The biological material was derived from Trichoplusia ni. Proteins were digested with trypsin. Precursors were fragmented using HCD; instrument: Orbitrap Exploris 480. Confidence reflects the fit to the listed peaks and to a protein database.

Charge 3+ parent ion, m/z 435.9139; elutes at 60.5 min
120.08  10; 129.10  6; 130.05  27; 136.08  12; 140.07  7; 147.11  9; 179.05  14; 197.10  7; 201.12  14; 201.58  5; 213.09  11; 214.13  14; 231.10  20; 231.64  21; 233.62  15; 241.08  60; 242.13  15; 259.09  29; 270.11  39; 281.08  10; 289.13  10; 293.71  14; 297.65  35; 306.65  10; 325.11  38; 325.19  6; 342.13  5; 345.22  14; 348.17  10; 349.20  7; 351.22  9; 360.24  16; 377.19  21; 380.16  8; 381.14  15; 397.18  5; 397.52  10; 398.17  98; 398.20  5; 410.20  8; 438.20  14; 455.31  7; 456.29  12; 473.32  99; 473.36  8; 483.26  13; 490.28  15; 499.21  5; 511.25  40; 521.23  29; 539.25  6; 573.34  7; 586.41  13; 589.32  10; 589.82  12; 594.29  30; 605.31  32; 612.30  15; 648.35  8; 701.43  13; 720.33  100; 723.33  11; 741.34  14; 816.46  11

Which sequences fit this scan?
GRYLDDILRGK
Posterior probability: 99%
Runners-up: nothing close

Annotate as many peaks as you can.
720.33 = b6; 473.32 = y4; 605.31 = b5; 377.19 = b3; 360.24 = y3; 490.28 = b4; 293.71 = y5²⁺; 214.13 = b2; 701.43 = y6; 586.41 = y5; 456.29 = y4-NH3; 136.08 = imm. Y; 816.46 = y7; 351.22 = y6²⁺; 147.11 = y1; 197.10 = b2-NH3; 349.20 = a3; 455.31 = y4-H2O; 129.10 = y1-H2O

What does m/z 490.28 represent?
The ion b4 accounts for m/z 490.28: the first 4 residues (GRYL), charge 1+.